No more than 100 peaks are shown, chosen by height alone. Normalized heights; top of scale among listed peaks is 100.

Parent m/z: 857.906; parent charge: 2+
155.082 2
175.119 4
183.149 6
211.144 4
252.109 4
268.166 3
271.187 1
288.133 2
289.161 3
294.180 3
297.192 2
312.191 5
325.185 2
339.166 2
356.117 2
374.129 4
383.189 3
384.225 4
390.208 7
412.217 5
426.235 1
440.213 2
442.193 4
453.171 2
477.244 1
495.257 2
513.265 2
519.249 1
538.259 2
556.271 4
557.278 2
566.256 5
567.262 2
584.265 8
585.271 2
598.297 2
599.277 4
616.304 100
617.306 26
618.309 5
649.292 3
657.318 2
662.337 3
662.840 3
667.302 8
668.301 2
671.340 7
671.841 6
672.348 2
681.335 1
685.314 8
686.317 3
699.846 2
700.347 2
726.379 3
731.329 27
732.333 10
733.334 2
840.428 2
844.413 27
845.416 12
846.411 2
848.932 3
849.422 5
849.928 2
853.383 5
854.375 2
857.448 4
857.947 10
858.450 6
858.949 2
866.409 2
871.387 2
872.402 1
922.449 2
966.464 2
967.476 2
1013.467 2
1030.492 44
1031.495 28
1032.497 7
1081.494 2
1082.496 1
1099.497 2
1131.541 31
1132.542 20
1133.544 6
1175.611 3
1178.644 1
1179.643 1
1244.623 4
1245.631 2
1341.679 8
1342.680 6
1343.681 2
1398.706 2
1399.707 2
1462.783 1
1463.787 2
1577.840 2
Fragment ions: [(175.119, "y1 +R"), (289.161, "y2 +N"), (390.208, "y3 +T"), (519.249, "y4 +E"), (616.304, "y5 +P"), (731.329, "y6 +D"), (844.413, "y7 +L"), (1030.492, "y8 +W"), (1131.541, "y9 +T"), (1244.623, "y10 +L"), (1341.679, "y11 +P"), (671.340, "y11++"), (1398.706, "y12 +G"), (699.846, "y12++"), (374.129, "b5"), (584.265, "b7 +PL"), (685.314, "b8 +T"), (871.387, "b9 +W"), (1099.497, "b11 +LD"), (598.297, "y5-H2O"), (599.277, "y5-NH3"), (1013.467, "y8-NH3"), (662.337, "y11-H2O++"), (356.117, "b5-H2O"), (453.171, "b6-H2O"), (566.256, "b7-H2O"), (667.302, "b8-H2O"), (853.383, "b9-H2O"), (966.464, "b10-H2O"), (1081.494, "b11-H2O"), (556.271, "a7"), (657.318, "a8"), (155.082, "GP internal"), (183.149, "PL-CO internal"), (211.144, "PL internal"), (268.166, "GPL internal"), (288.133, "TW internal"), (294.180, "PLT-H2O internal"), (312.191, "PLT internal"), (325.185, "GGPL internal"), (442.193, "PETN internal"), (726.379, "PLTWLD internal"), (557.278, "a7 isotope"), (567.262, "b7-H2O isotope"), (585.271, "b7 isotope"), (617.306, "y5 isotope"), (618.309, "y5 2nd isotope"), (662.840, "y11-H2O++ isotope"), (668.301, "b8-H2O isotope"), (671.841, "y11++ isotope"), (672.348, "y11++ 2nd isotope"), (686.317, "b8 isotope"), (700.347, "y12++ isotope"), (732.333, "y6 isotope"), (733.334, "y6 2nd isotope"), (845.416, "y7 isotope"), (1031.495, "y8 isotope"), (1032.497, "y8 2nd isotope"), (1082.496, "b11-H2O isotope"), (1132.542, "y9 isotope"), (1133.544, "y9 2nd isotope"), (1245.631, "y10 isotope"), (1342.680, "y11 isotope"), (1343.681, "y11 2nd isotope"), (1399.707, "y12 isotope")]
Putative peptide: GDSGGPLTWLDPETNR 0.99
PTMs: none; Elemental formula: C73H111N21O27; Share of listed intensity explained: 85%; Bond coverage: 12 of 15; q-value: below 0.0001; Source protein: limulus clotting factor C (NEZAVI_LOCUS14981, A0A9P0MWT7); Organism: Nezara viridula; Measured neutral mass: 1713.797 Da; Residues the ladder does not order: G1-G4

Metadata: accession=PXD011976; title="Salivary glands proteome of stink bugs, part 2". The biological source of the sample is Nezara viridula. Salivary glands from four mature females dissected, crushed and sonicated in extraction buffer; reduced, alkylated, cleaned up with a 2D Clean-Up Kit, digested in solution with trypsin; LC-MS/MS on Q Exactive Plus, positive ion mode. Conditions of this sample: material: salivary glands; sex and stage: mature female; extract: soluble protein extract, trypsin digest. The protease used was trypsin. Data acquired on Q Exactive Plus.